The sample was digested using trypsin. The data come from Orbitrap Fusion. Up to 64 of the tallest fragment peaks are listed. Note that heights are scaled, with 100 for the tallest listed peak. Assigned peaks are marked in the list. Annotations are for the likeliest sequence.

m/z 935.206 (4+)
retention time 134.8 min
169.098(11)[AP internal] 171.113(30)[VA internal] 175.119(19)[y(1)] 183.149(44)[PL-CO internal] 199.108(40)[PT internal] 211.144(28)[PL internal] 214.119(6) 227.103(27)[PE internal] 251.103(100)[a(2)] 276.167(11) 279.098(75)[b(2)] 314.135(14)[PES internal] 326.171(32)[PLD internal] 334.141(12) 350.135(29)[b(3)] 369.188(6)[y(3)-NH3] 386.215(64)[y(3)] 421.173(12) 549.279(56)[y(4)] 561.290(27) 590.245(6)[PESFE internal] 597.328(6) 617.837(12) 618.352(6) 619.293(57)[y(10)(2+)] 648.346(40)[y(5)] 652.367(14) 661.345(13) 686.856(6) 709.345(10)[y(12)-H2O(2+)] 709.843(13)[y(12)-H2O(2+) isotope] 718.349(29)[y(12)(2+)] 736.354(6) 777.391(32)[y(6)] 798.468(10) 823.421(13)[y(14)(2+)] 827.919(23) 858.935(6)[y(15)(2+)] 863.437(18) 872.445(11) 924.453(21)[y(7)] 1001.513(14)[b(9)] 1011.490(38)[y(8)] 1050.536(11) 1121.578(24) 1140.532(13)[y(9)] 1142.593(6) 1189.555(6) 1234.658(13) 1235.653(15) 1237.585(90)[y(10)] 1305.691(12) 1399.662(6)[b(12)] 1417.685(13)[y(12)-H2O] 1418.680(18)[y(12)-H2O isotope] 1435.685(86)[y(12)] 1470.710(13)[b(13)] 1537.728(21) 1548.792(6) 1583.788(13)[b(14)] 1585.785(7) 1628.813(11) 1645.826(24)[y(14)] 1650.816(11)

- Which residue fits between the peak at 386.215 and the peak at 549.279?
  Subtraction gives 163.064, which matches the residue mass of tyrosine (Y) (163.063).

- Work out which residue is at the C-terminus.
  Arginine, R.

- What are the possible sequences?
  DYAPLDVARPWDAISSYTAPLPTPESFEVYPNR (confident)